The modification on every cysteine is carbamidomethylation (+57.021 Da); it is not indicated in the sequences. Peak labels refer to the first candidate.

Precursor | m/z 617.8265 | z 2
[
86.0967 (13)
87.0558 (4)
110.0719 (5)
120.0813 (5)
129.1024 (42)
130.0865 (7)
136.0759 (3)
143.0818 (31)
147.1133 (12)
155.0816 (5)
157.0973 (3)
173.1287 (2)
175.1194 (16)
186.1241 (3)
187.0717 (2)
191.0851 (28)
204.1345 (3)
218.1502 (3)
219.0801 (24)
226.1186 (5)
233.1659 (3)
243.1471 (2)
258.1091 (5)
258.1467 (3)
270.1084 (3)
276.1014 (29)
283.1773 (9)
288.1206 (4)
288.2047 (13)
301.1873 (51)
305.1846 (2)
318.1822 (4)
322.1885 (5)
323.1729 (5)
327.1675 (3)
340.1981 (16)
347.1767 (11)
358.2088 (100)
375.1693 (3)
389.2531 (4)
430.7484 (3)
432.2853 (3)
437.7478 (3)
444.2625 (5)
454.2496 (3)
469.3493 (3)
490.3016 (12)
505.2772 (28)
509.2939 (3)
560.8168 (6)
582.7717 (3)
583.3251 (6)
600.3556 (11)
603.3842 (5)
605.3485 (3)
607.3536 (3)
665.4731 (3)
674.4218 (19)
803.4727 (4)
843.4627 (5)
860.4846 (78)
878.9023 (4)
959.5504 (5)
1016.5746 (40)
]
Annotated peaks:
y1 +K: 147.1133
y3 +NK: 389.2531
y4 +T: 490.3016
y5 +L: 603.3842
y6 +A: 674.4218
y7 +E: 803.4727
y8 +G: 860.4846
y8^2: 430.7484
y9 +V: 959.5504
y10 +G: 1016.5746
b2 +SM: 219.0801
b3 +G: 276.1014
b4 +V: 375.1693
y1-H2O: 129.1024
y1-NH3: 130.0865
y8-NH3: 843.4627
a2: 191.0851
a4: 347.1767
internal GEA: 258.1091
immonium L/I: 86.0967
immonium N: 87.0558
Leading candidate: SMGVGEALTNKK
Conf.: 0.99
Mods: none
Elemental formula: C51H91N15O18S
Mass error: -0.2 ppm
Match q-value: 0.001
Peptide ends: one end was not made by the enzyme

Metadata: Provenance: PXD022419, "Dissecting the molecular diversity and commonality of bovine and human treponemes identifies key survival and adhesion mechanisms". Sample conditions: organism: Treponema phagedenis; material: cell pellet. Digestion protease: trypsin. What were the spectra measured on? Q Exactive.